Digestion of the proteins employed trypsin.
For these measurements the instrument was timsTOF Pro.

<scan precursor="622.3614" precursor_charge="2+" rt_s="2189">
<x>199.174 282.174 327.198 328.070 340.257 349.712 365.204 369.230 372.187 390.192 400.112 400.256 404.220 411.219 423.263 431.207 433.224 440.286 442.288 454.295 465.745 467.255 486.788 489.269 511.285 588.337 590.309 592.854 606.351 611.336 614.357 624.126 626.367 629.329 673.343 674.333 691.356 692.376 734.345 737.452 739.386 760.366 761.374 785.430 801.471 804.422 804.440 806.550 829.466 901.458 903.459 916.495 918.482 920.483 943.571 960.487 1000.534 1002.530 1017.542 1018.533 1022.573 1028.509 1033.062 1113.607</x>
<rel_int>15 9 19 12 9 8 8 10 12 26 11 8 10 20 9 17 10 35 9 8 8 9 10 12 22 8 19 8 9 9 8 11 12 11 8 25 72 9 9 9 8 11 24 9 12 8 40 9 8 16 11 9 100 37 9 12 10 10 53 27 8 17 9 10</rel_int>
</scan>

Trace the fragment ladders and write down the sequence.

With a charge of 2+, the precursor at m/z 622.3614 amounts to 1242.708 Da as a neutral molecule.

y ladder as read from the C-terminus, with water plus a proton (19.018) as the base:
y(n) 390.192: +371.174 = a stretch that the mass alone does not identify
y(n) 489.269: +99.077 = V
y(n) 590.309: +101.040 = T
y(n) 691.356: +101.047 = T
y(n) 804.440: +113.084 = L/I
y(n) 918.482: +114.042 = N
y(n) 1017.542: +99.060 = V
Between the last y ion and the whole peptide (MH+): 226.17 = maybe L/I + L/I

The steps fix (226.17 Da)VNLTTV(371.174 Da), where a mass stands for residues that they leave open. Each L may be isoleucine.

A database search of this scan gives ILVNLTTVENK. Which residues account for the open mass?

226.17: IL, 226.168 by calculation
371.174: ENK, 371.180 by calculation
The peptide's calculated mass is 1242.718 Da.

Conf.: near certain
Assigned peaks: LVN internal at 327.198, y3-18 at 372.187, y3 at 390.192, b4-17 at 423.263, TTVE internal at 431.207, b4 at 440.286, y4 at 489.269, y5 at 590.309, y6-18 at 673.343, y6-17 at 674.333, y6 at 691.356, b7-18 at 737.452, y7 at 804.440, y8-17 at 901.458, y8 at 918.482, y9-17 at 1000.534, y9 at 1017.542, y10-17 at 1113.607